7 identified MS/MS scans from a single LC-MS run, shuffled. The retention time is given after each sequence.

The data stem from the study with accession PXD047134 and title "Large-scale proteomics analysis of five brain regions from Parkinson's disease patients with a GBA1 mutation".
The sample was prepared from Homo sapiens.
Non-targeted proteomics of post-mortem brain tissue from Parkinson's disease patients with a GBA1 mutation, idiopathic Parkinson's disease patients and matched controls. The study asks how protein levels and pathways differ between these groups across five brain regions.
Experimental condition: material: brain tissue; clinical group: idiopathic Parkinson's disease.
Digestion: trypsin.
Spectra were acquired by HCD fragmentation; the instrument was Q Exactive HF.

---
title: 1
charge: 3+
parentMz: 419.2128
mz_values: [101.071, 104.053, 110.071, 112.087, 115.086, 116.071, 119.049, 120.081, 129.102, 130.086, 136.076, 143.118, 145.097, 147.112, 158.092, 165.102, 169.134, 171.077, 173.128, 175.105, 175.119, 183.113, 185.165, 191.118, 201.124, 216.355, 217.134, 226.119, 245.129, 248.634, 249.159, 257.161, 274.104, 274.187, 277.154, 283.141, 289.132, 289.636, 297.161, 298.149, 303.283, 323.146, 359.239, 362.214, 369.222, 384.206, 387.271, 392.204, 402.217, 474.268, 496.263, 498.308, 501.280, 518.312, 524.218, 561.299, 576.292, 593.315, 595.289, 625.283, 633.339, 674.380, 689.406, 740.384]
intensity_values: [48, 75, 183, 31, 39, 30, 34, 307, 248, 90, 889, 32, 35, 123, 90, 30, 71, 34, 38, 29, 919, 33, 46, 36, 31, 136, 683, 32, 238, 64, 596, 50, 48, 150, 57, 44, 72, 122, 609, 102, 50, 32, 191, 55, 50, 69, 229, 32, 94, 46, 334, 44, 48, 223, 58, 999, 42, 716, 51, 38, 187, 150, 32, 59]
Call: GQHSNVDMLVR (99%)
Peaks accounted for:
- imm(Q), 101.071
- imm(M), 104.053
- imm(H), 110.071
- imm(R-NH3), 112.087
- a(2), 158.092
- y(1), 175.119
- y(2)-NH3, 257.161
- y(2), 274.187
- b(3), 323.146
- y(3), 387.271
- y(4)-NH3, 501.280
- y(4), 518.312
- b(5), 524.218
- y(5), 633.339
Retention time: 56.7 min

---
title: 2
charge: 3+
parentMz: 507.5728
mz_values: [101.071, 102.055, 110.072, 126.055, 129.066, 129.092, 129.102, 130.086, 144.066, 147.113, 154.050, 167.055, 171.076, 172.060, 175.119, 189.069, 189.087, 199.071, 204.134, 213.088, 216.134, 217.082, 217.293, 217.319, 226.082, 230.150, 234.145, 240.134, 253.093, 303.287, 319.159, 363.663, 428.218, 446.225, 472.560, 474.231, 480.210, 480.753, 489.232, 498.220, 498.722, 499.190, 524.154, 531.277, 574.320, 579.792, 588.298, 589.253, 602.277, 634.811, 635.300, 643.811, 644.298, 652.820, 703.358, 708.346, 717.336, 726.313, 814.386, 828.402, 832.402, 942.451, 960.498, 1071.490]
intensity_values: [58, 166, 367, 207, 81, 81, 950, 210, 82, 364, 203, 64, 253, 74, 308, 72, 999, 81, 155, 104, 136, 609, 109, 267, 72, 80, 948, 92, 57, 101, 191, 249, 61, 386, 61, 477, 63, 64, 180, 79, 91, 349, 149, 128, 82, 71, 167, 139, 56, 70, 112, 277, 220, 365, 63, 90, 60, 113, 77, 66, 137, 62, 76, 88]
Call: SEENTKEEKPDSK (99%)
Peaks accounted for:
- imm(E), 102.055
- y(1)-H2O, 129.102
- y(1)-NH3, 130.086
- y(1), 147.113
- a(2), 189.087
- b(2)-H2O, 199.071
- int PD, 213.088
- y(2)-H2O, 216.134
- b(2), 217.082
- int TK, 230.150
- y(2), 234.145
- y(4)-H2O, 428.218
- y(4), 446.225
- y(8)(2+), 480.753
- y(9)(2+), 531.277
- y(5), 574.320
- y(10)(2+), 588.298
- y(11)-H2O(2+), 643.811
- y(11)(2+), 652.820
- y(6), 703.358
- y(12)(2+), 717.336
- y(7)-H2O, 814.386
- y(7), 832.402
- y(8), 960.498
Retention time: 13.3 min

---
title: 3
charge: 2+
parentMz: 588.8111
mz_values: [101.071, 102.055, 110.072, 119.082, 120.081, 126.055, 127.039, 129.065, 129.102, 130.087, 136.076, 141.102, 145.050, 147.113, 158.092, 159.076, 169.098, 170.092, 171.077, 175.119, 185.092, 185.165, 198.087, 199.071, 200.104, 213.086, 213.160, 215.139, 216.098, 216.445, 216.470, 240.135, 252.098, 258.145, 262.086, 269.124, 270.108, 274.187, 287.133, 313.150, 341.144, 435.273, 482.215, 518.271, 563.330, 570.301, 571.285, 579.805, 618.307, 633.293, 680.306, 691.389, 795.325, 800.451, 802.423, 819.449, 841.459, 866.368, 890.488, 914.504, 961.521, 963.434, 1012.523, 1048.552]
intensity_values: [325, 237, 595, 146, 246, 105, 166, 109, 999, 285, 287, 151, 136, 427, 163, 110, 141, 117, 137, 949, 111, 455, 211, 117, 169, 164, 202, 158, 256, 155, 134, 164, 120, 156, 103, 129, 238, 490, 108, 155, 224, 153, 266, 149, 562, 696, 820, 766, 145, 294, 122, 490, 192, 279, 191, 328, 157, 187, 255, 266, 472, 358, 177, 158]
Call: QSAAQQGAFLR (99%)
Peaks accounted for:
- a(1), 101.071
- imm(F), 120.081
- y(1)-NH3, 158.092
- y(1), 175.119
- b(2)-H2O, 198.087
- b(2)-NH3, 199.071
- b(2), 216.098
- b(3)-H2O, 269.124
- b(3)-NH3, 270.108
- b(3), 287.133
- b(4)-NH3, 341.144
- y(3), 435.273
- y(5), 563.330
- precursor-H2O(2+), 579.805
- y(6), 691.389
- y(7)-NH3, 802.423
- y(7), 819.449
- y(8), 890.488
- y(9), 961.521
- y(10), 1048.552
Retention time: 57.7 min

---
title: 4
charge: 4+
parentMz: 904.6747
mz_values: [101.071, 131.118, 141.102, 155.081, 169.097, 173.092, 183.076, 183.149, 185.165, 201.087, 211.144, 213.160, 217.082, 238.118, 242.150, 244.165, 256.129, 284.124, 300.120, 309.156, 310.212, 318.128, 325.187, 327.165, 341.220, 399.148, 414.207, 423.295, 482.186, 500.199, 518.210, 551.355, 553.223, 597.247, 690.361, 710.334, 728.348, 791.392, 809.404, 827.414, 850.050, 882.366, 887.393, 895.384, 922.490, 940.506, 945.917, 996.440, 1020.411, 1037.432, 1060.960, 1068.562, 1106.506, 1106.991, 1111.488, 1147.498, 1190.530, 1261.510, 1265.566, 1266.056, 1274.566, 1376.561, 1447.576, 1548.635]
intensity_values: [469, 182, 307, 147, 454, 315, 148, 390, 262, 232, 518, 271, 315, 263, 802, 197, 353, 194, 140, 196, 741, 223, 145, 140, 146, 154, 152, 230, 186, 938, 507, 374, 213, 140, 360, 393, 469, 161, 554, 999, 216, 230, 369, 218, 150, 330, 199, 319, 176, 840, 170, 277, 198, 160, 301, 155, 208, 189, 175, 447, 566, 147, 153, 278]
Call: EATDTPIVIQPASATETTQLTADSHPSYHTDGFN (99%)
Peaks accounted for:
- imm(Q), 101.071
- int PA-CO, 141.102
- int PA, 169.097
- a(2), 173.092
- b(2)-H2O, 183.076
- int PI-CO, 183.149
- int IV-CO, 185.165
- b(2), 201.087
- int PI, 211.144
- int IV, 213.160
- int TD, 217.082
- int PAS-H2O, 238.118
- int IQ, 242.150
- int PAS, 256.129
- b(3)-H2O, 284.124
- int TDT-H2O, 300.120
- int PIV, 310.212
- int TDT, 318.128
- int PASA, 327.165
- int VIQ, 341.220
- b(4)-H2O, 399.148
- int PIVI, 423.295
- b(5)-H2O, 500.199
- b(5), 518.210
- int PIVIQ, 551.355
- y(5), 553.223
- b(6)-H2O, 597.247
- b(7)-H2O, 710.334
- b(7), 728.348
- b(8)-H2O, 809.404
- b(8), 827.414
- y(24)(3+), 850.050
- y(16)(2+), 895.384
- b(9)-H2O, 922.490
- b(9), 940.506
- y(17)(2+), 945.917
- y(18)(2+), 996.440
- y(9)-NH3, 1020.411
- y(9), 1037.432
- y(19)(2+), 1060.960
- b(10), 1068.562
- y(20)(2+), 1111.488
- y(22)(2+), 1190.530
- y(11), 1261.510
- y(24)-H2O(2+), 1265.566
- y(24)-NH3(2+), 1266.056
- y(24)(2+), 1274.566
- y(12), 1376.561
- y(13), 1447.576
- y(14), 1548.635
Retention time: 129.8 min

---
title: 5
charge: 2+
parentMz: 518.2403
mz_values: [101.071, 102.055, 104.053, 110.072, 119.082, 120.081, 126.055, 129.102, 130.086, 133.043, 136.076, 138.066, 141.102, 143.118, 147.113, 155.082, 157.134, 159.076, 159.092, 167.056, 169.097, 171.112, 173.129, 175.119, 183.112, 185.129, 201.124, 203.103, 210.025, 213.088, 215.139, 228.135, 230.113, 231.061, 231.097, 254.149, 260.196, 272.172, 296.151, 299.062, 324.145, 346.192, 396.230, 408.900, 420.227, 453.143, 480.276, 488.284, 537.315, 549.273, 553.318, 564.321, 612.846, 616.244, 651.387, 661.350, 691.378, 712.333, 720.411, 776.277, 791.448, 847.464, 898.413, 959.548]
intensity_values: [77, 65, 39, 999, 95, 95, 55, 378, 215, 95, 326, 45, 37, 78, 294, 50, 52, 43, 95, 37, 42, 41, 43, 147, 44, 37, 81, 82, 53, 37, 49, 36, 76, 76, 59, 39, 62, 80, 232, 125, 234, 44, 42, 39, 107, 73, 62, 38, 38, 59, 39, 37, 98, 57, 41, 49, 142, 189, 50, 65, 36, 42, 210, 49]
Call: HWYEC(+57.02)LK (99%)
Peaks accounted for:
- imm(E), 102.055
- imm(H), 110.072
- y(1)-H2O, 129.102
- y(1)-NH3, 130.086
- imm(C(cam)), 133.043
- imm(Y), 136.076
- y(1), 147.113
- imm(W), 159.092
- y(2), 260.196
- a(2), 296.151
- b(2), 324.145
- y(3), 420.227
- int YEC(+57.02), 453.143
- y(4), 549.273
- y(5), 712.333
- b(5), 776.277
- y(6), 898.413
Retention time: 63.8 min

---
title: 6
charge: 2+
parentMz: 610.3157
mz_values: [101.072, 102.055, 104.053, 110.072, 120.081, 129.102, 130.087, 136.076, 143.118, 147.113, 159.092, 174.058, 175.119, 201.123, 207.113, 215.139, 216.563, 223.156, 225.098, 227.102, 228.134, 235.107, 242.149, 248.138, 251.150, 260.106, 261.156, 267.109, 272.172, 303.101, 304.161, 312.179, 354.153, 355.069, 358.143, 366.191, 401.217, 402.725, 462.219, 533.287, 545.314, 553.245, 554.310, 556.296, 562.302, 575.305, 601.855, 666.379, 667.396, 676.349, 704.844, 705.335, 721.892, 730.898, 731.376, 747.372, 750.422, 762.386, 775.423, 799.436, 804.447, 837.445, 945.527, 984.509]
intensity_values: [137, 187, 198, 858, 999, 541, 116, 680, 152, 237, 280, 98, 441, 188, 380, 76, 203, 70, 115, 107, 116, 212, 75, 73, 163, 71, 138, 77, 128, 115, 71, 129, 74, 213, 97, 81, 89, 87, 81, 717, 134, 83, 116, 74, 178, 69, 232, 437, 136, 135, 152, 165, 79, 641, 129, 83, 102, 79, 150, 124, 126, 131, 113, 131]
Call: (+42.01)-MELHILEHR (99%)
Peaks accounted for:
- imm(E), 102.055
- imm(M), 104.053
- imm(H), 110.072
- b(1), 174.058
- y(1), 175.119
- b(2), 303.101
- y(2), 312.179
- y(6)(2+), 402.725
- b(4), 553.245
- y(4), 554.310
- y(6), 804.447
Likely interfering peptide: QFGIVTIGEEK, charge 2, m/z 610.83; its peaks: y(1) 147.113, y(4) 462.219, y(5) 575.305, y(6) 676.349, y(7) 775.423, y(9) 945.527
Retention time: 112.0 min

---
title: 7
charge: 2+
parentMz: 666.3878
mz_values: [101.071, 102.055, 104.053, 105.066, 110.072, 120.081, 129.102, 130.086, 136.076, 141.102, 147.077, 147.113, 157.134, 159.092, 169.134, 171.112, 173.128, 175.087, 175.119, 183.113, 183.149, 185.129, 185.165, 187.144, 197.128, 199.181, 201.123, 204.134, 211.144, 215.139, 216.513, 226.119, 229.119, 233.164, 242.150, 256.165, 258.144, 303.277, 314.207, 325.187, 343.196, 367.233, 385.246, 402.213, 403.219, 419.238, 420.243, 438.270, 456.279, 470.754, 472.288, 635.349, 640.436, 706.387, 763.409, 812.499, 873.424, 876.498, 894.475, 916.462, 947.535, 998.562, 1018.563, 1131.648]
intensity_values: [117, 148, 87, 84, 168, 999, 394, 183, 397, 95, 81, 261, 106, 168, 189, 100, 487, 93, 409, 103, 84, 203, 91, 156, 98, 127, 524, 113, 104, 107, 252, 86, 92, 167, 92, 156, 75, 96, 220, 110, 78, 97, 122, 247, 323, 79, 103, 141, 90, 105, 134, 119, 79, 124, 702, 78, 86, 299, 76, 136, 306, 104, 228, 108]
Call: SILAAIGAYPLSR (99%)
Peaks accounted for:
- imm(Y), 136.076
- a(2), 173.128
- y(1), 175.119
- b(2)-H2O, 183.113
- b(2), 201.123
- int AIG, 242.150
- int LAA, 256.165
- b(3), 314.207
- b(4)-H2O, 367.233
- b(4), 385.246
- b(5)-H2O, 438.270
- b(5), 456.279
- y(4), 472.288
- y(5), 635.349
- y(6), 706.387
- y(7), 763.409
- y(8), 876.498
- y(9), 947.535
- y(10), 1018.563
- y(11), 1131.648
Retention time: 152.2 min